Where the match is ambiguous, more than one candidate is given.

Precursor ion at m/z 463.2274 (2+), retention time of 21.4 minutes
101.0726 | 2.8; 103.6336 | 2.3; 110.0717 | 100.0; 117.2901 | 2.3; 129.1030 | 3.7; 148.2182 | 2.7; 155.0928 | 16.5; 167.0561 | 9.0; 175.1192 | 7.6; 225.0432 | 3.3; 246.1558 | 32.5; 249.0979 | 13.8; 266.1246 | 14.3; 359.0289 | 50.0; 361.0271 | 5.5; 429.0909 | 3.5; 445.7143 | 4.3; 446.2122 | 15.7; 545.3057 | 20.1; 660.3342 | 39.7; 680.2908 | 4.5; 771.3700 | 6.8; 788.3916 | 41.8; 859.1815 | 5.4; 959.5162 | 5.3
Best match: HQDAVEAR - 99%
Mods: none
Chemical formula: C37H60N14O14
Cleavages seen: 5 of 7
Species: Drosophila melanogaster
Order not fixed by the main ion series: A4-E6
Explained peaks: 175.1192 y1 +R, 246.1558 y2 +A, 545.3057 y5 +AVE, 660.3342 y6 +D, 788.3916 y7 +Q, 266.1246 b2 +HQ, 771.3700 y7-NH3, 249.0979 b2-NH3, 101.0726 imm. Q, 110.0717 imm. H

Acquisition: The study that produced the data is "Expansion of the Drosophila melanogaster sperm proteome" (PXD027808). Taxonomy: Drosophila melanogaster. Sample conditions: strain: w1118; material: sperm from seminal vesicles; time: 7 days old; medium: cornmeal medium. Protease for the digest: trypsin. The measurements were made on Q Exactive.